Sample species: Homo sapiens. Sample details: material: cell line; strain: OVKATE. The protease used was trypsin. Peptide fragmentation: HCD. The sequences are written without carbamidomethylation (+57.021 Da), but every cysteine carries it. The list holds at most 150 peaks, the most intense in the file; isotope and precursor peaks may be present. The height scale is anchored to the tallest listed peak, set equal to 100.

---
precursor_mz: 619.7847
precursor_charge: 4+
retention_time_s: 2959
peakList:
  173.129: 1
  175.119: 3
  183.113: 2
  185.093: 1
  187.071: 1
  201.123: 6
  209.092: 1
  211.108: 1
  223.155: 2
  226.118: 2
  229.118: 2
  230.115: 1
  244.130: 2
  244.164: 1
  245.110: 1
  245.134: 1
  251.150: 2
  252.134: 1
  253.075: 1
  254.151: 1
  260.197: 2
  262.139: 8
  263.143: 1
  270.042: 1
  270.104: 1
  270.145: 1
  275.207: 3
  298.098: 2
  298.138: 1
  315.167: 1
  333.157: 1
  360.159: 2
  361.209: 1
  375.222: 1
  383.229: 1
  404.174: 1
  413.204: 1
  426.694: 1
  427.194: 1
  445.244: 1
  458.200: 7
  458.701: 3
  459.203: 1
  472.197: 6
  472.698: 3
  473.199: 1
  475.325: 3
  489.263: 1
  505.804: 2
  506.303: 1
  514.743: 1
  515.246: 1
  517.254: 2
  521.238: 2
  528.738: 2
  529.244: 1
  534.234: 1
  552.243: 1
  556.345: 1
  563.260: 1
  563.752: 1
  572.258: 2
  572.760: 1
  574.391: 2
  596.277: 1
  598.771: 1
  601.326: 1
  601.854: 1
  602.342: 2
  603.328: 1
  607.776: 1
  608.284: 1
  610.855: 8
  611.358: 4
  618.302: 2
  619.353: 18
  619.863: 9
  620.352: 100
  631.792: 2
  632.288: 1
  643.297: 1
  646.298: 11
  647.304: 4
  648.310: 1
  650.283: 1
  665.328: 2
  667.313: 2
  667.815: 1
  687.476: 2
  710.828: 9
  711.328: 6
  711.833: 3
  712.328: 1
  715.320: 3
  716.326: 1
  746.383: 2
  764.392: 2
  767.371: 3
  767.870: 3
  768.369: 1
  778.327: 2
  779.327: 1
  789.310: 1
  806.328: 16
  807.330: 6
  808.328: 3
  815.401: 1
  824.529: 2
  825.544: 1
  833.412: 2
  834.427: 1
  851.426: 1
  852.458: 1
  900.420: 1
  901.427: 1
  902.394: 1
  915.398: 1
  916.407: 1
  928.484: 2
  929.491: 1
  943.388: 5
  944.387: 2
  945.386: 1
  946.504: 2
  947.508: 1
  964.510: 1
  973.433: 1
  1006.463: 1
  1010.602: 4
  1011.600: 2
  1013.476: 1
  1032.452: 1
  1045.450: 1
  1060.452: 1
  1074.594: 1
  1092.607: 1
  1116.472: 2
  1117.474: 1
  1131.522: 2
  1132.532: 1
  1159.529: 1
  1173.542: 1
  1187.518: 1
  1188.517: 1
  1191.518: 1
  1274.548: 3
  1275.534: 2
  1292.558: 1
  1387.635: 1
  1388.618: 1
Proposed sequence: RSCIECHLSAAGQAREECVDK (0.99)
PTMs: only the fixed ones | Molecular formula: C97H162N34O36S3 | Calculated mass: 2475.1053 Da | Intensity explained: 31% | Backbone bonds with an ion: 14 of 20 | Source protein: Integrin beta-6 (ITGB6, P18564) | Position in protein: 628-648 | Protein's organism: Homo sapiens | Neutral mass: 2475.110 Da | Order taken from the database: R1-C3, G12-Q13, A14-E16, D20-K21
Peaks accounted for:
230.12	internal SAA
244.13	y2-H2O
245.11	y2-NH3
262.14	y2
263.14	y2 isotope
361.21	y3
404.17	b3
472.20	b7 2+
472.70	b7 2+ isotope
473.20	b7 2+ 2nd isotope
489.26	a4
517.25	b4
521.24	y4
528.74	b8 2+
529.24	b8 2+ isotope
572.26	b9 2+
572.76	b9 2+ isotope
596.28	y10 2+
598.77	b10-H2O 2+
607.78	b10 2+
618.30	a5
631.79	y11 2+
643.30	b11 2+
646.30	b5
647.30	b5 isotope
648.31	b5 2nd isotope
650.28	y5
667.31	y12 2+
667.82	y12 2+ isotope
710.83	y13 2+
711.33	y13 2+ isotope
711.83	y13 2+ 2nd isotope
712.33	y13 2+ 3rd isotope
767.37	y14 2+
767.87	y14 2+ isotope
768.37	y14 2+ 2nd isotope
789.31	b6-NH3
806.33	b6
807.33	b6 isotope
808.33	b6 2nd isotope
915.40	a7
916.41	a7 isotope
943.39	b7
944.39	b7 isotope
945.39	b7 2nd isotope
1006.46	y8
1173.54	y10-H2O